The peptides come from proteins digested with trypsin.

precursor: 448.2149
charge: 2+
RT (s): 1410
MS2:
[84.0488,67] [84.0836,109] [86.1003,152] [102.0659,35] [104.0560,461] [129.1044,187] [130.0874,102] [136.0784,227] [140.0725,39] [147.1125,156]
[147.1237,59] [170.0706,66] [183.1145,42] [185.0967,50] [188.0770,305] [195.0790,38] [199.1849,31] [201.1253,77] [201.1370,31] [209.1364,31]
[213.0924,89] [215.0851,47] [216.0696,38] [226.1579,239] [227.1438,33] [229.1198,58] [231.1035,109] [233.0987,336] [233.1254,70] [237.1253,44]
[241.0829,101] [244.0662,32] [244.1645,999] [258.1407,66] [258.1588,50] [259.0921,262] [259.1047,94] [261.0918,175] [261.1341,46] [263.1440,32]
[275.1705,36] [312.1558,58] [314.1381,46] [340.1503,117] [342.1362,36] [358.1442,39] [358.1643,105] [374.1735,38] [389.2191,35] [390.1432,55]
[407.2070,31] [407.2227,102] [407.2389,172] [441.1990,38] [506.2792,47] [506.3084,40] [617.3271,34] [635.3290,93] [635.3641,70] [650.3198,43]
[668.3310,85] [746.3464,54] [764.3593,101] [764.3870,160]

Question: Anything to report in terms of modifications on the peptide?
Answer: No modifications to list.

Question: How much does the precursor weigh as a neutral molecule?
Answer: 894.415 Da = 2 × (m/z − 1.00728).

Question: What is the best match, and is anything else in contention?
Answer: MEEVYPK [0.98]

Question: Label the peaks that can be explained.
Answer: y1-NH3 130.0874, imm. Y 136.0784, y1 147.1125, a2 233.0987, y2 244.1645, b2 261.0918, y3-H2O 389.2191, y3 407.2227, y5-H2O 617.3271, y5 635.3290, y6 764.3870

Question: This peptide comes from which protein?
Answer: Acetone carboxylase subunit gamma (DB721_02825, A0A2T6SBR8, Helicobacter pylori), residues 104 to 110; number of other genes with the same peptide: 24.

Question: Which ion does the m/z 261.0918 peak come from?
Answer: At m/z 261.0918: b2, corresponding to the first 2 residues (ME), charge 1+.

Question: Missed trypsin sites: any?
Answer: There are none.

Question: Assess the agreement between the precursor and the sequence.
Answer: The calculated m/z is 448.2151, so the error is -0.5 ppm.